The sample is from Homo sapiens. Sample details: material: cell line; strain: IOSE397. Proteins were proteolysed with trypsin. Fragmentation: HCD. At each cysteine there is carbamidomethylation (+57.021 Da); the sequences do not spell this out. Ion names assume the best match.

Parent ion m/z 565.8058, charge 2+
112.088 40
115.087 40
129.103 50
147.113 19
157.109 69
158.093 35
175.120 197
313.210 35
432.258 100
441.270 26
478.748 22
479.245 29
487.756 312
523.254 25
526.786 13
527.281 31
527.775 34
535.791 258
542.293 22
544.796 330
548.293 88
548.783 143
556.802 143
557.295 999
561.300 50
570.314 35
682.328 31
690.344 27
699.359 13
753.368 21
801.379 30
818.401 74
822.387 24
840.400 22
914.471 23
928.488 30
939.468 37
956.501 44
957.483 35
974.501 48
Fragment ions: 112.09 [Imm-R-17], 157.11 [y1-18], 158.09 [y1-17], 175.12 [y1], 313.21 [b2], 432.26 [y4], 441.27 [b3], 478.75 [b8(2+)], 479.25 [y8-17(2+)], 487.76 [y8(2+)], 556.80 [parent-18(2+)], 557.30 [parent-17(2+)], 561.30 [y5], 570.31 [b4], 682.33 [b5-17], 690.34 [y6], 699.36 [b5], 753.37 [b6-17], 801.38 [y7-17], 818.40 [y7], 840.40 [b7-17], 939.47 [b8-17], 956.50 [b8], 957.48 [y8-17], 974.50 [y8]
Hits:
- RRQEEASVR: 99%
PTMs: none
Precursor error: +1.6 ppm
Intensity explained: 69%
Measured neutral mass: 1129.597 Da
Order not shown by the fragments: A6-V8